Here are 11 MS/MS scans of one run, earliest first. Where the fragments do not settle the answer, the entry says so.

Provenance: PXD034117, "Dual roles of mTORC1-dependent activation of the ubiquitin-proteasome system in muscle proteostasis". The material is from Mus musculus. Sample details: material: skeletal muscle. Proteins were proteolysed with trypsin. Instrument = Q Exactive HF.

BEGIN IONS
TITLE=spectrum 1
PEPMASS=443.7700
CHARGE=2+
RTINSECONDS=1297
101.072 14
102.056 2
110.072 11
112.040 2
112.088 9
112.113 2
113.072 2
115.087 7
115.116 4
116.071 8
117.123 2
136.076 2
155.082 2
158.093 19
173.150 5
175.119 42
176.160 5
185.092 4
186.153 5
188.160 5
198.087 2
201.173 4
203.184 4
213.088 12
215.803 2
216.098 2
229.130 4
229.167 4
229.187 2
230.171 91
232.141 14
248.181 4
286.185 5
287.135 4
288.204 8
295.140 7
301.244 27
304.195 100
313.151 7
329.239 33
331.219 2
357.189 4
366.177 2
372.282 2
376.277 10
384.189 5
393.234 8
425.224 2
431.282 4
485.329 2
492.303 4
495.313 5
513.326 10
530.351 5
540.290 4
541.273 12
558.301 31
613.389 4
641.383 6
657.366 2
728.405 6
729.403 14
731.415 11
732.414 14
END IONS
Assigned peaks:
| m/z | ion |
|---|---|
| 175.119 | y_1 |
| 232.141 | y_2 |
| 558.301 | y_6 |
| 329.239 | b_1 |
| 513.326 | b_3 |
| 158.093 | y_1-NH3 |
| 357.189 | y_4-NH3 |
| 540.290 | y_6-H2O |
| 541.273 | y_6-NH3 |
| 495.313 | b_3-H2O |
| 301.244 | a_1 |
| 485.329 | a_3 |
| 287.135 | int SAAG |
| 384.189 | int PSAAG |
| 112.088 | R-NH3 immonium |
| 230.171 | intact tag |
Assignment: [TMT6plex]-VPSAAGR
Reliability: 50%

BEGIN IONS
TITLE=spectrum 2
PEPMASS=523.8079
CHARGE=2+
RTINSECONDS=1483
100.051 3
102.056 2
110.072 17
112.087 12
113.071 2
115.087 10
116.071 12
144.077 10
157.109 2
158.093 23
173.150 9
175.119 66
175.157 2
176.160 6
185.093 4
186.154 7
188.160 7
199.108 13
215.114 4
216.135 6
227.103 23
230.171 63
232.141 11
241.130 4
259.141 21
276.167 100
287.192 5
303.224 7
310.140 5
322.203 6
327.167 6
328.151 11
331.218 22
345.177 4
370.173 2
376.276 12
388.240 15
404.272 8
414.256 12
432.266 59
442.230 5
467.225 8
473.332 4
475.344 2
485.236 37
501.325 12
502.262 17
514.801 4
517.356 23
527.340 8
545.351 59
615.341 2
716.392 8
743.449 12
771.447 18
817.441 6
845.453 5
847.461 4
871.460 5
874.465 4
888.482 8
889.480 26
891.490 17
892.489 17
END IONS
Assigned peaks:
| m/z | ion |
|---|---|
| 175.119 | y_1 |
| 331.218 | y_2 |
| 287.192 | b_1 |
| 388.240 | b_2 |
| 716.392 | b_5 |
| 157.109 | y_1-H2O |
| 158.093 | y_1-NH3 |
| 514.801 | parent-H2O++ |
| 112.087 | R-NH3 immonium |
| 230.171 | intact tag |
Assignment: [TMT6plex]-GTDRGRR
Reliability: 30%

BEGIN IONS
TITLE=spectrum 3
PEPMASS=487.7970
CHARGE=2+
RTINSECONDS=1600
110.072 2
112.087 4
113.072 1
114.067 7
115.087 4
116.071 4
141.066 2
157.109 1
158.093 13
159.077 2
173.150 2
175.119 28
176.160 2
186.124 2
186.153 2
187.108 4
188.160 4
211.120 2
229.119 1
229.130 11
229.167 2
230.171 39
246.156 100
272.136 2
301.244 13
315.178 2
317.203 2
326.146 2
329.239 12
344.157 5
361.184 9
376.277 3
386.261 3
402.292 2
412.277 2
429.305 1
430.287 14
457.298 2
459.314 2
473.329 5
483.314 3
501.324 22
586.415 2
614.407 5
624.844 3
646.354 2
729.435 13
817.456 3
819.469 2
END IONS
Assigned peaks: none made
Assignment: unassigned

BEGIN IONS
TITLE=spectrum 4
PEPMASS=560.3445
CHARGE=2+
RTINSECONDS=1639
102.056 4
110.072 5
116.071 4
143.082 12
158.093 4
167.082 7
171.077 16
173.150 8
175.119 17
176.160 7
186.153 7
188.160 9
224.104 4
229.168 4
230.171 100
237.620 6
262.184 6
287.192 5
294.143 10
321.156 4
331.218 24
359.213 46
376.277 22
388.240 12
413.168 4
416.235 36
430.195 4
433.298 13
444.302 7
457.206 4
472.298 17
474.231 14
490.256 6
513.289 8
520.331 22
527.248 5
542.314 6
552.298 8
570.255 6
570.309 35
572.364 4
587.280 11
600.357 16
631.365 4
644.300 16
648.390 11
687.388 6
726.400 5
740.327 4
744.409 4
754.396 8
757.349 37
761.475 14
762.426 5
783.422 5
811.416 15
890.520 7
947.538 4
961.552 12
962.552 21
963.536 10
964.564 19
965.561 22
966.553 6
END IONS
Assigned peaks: none made
Assignment: unassigned

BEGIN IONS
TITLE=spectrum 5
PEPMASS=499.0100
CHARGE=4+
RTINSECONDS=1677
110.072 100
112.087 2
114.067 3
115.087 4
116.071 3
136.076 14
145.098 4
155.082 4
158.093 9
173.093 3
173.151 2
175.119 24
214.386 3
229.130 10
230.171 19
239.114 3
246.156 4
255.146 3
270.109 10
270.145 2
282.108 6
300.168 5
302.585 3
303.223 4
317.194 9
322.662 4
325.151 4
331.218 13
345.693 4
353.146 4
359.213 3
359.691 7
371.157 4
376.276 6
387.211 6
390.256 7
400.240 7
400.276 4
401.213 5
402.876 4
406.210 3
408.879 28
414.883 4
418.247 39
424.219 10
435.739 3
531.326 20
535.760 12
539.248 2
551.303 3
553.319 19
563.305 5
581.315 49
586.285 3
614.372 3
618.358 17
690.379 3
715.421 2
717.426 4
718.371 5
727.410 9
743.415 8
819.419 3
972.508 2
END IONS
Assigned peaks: none made
Assignment: unidentified

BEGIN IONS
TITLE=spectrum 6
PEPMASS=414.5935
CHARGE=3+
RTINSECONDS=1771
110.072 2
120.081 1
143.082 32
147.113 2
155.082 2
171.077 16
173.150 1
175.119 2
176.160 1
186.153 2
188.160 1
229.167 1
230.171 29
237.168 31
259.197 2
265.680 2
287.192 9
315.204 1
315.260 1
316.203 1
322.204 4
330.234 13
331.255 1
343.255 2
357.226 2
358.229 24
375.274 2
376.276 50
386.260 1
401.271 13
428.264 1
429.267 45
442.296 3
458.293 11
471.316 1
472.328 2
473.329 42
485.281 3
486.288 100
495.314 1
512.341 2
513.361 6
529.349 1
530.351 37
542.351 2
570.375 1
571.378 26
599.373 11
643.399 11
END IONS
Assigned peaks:
| m/z | ion |
|---|---|
| 376.276 | y_1 |
| 473.329 | y_2 |
| 237.168 | y_2++ |
| 358.229 | b_1 |
| 471.316 | b_2 |
| 330.234 | a_1 |
| 530.351 | a_3 |
| 230.171 | intact tag |
Assignment: [TMT6plex]-QLSNPPK[TMT6plex]
Reliability: 50%

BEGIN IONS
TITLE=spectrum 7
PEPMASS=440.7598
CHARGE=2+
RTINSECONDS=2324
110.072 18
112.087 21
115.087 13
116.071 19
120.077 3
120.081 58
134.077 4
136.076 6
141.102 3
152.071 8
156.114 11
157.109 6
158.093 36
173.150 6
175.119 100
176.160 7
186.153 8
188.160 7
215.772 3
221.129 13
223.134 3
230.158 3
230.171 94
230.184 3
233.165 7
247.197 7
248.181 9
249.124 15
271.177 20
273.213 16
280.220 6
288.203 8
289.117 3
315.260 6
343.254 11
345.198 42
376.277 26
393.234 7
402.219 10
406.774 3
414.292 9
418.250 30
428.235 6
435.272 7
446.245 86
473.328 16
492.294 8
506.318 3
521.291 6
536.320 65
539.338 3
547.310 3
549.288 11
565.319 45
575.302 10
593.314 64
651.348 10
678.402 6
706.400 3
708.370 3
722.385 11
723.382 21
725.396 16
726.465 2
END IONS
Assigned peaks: none made
Assignment: no peptide assigned

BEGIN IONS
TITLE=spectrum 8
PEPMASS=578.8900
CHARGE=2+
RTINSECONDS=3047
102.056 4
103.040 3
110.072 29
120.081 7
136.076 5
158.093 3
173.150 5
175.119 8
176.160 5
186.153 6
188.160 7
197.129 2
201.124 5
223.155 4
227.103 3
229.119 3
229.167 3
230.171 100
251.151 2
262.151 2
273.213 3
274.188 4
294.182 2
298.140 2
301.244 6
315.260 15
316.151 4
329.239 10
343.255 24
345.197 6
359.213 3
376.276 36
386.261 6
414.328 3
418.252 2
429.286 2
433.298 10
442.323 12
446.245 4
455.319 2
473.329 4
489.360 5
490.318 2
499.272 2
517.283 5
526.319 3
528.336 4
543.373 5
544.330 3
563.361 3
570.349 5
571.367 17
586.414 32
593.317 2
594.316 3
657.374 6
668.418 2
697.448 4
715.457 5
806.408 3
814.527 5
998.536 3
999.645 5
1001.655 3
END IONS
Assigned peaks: none made
Assignment: none found

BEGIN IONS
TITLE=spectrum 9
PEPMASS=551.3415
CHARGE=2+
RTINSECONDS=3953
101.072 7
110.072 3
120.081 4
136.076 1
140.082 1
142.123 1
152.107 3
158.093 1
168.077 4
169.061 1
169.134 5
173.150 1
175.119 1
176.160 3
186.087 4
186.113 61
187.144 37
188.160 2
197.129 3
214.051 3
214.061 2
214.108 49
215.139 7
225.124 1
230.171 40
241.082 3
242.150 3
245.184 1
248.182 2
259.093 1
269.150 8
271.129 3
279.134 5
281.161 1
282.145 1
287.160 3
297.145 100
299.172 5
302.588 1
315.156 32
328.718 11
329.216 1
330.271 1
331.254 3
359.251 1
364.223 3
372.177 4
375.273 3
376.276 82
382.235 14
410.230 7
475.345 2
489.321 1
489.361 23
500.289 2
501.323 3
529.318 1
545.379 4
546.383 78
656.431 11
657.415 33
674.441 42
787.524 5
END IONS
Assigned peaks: none made
Assignment: unknown

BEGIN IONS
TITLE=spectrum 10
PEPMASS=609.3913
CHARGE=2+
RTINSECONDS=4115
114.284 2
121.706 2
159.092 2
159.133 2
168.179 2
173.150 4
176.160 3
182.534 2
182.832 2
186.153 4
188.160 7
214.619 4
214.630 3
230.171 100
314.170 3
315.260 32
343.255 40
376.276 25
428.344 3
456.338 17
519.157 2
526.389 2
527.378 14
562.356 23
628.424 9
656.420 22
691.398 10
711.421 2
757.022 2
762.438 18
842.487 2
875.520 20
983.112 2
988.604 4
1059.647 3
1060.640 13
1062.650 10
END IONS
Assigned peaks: none made
Assignment: no peptide assigned

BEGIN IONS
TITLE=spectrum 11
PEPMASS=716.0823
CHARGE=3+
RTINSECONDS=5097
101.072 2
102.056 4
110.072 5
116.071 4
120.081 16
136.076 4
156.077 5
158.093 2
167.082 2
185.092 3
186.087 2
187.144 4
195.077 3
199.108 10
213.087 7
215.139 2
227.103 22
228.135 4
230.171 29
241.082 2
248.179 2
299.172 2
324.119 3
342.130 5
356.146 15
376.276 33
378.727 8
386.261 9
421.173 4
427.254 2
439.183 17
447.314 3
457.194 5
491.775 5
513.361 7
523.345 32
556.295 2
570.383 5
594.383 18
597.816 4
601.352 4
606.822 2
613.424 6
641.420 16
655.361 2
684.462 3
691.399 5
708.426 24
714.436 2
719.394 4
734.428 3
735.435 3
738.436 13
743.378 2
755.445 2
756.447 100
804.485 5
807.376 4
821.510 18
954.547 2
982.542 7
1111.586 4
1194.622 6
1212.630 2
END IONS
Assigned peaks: none made
Assignment: no peptide assigned